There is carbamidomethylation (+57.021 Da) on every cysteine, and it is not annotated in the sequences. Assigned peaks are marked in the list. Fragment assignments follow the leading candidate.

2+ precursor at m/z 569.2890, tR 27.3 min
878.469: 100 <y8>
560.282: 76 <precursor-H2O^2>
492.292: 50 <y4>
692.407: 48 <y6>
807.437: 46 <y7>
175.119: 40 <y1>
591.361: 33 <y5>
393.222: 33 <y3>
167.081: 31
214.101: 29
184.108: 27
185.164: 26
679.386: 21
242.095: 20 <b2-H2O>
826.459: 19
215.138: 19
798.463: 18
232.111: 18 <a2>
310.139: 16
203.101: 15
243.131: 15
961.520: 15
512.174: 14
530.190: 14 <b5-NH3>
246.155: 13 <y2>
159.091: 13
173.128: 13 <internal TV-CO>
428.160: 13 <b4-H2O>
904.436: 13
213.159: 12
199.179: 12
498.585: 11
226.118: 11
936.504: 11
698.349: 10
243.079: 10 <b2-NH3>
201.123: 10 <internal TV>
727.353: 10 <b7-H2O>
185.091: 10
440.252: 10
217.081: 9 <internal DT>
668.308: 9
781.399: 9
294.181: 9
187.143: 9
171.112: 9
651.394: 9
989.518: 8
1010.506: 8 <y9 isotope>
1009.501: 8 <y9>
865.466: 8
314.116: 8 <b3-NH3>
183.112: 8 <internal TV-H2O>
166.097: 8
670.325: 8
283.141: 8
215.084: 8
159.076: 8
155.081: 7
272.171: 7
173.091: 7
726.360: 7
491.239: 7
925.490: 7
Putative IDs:
- QMADTVVFAR: confident
Modified residues: none; Theoretical neutral mass: 1136.5648 Da; Precursor error: -1.2 ppm; Matched intensity: 53%; Backbone bonds with an ion: 9 of 9; Residues whose order the peaks leave open: none

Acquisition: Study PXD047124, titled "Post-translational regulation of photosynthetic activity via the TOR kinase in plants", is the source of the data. Organism: Nicotiana benthamiana. Sample details: material: leaf; treatment: biotin labelling; time: 30 min; extract: streptavidin enrichment of biotinylated proteins. The proteins were cleaved with trypsin. Recorded with HCD fragmentation (instrument: Q Exactive).